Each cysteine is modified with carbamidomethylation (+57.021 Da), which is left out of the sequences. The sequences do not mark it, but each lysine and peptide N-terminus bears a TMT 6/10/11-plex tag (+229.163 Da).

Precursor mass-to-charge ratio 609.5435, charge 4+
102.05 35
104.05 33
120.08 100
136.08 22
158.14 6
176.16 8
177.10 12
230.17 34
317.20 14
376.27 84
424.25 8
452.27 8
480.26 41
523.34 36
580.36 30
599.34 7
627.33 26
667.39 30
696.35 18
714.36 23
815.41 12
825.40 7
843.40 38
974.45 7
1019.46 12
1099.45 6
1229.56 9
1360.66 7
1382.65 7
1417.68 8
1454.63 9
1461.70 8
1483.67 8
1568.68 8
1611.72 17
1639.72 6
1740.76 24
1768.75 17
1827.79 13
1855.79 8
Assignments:
* 376.27 = y1 +K
* 523.34 = y2 +F
* 580.36 = y3 +G
* 667.39 = y4 +S
* 1360.66 = y11
* 1461.70 = y12 +T
* 317.20 = b1 +S
* 480.26 = b2 +Y
* 627.33 = b3 +F
* 714.36 = b4 +S
* 843.40 = b5 +E
* 974.45 = b6 +M
* 1454.63 = b10
* 1568.68 = b12 +GG
* 1639.72 = b13 +A
* 1768.75 = b14 +E
* 1855.79 = b15 +S
* 1229.56 = y10-H2O
* 696.35 = b4-H2O
* 825.40 = b5-H2O
* 452.27 = a2
* 599.34 = a3
* 815.41 = a5
* 1611.72 = a13
* 1740.76 = a14
* 1827.79 = a15
* 102.05 = imm(E)
* 104.05 = imm(M)
* 120.08 = imm(F)
* 136.08 = imm(Y)
* 230.17 = whole tag
Candidate sequences: {"SYFSEMTLLDGGAESGFK with a calcium ion in place of two protons (+37.947 Da) (unlocalised)": 0.90}
Protein match: Gelsolin-like domain-containing protein (NEMVEDRAFT_v1g243391, A7S7K4) | Organism: Nematostella vectensis | Neutral mass: 2434.145 Da

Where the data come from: The sample under study is from Nematostella vectensis. The peptides result from digestion with trypsin. The instrument was Q Exactive.